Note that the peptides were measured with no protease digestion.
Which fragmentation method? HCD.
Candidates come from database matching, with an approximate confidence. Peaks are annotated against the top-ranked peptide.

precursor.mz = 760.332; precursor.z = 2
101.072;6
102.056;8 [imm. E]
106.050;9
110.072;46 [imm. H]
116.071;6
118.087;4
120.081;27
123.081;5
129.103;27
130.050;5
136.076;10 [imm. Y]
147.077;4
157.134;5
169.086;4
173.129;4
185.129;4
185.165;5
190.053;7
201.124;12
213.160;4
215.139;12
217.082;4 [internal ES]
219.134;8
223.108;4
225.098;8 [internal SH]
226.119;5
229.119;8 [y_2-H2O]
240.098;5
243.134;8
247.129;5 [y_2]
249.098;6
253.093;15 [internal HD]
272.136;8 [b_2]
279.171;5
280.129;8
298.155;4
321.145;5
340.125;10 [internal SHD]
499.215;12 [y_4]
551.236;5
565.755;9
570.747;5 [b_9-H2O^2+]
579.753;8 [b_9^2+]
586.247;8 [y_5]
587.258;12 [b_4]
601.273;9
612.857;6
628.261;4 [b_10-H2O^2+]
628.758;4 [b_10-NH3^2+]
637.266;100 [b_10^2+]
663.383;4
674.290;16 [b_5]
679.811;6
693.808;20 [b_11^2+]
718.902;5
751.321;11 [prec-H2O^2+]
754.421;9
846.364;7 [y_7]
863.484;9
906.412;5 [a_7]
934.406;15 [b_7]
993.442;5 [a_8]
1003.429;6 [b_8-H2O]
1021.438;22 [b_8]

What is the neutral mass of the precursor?
A neutral mass of 1518.649 Da follows from (m/z − 1.00728) × 2.

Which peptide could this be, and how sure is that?
1. RDWESPYSHDLD [0.99]

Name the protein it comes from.
5'-3' exonuclease PLD3 (Pld3, O35405), residues 464 to 475; the same sequence is also encoded elsewhere (other genes: 1).

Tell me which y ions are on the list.
y2, y4, y5 and y7.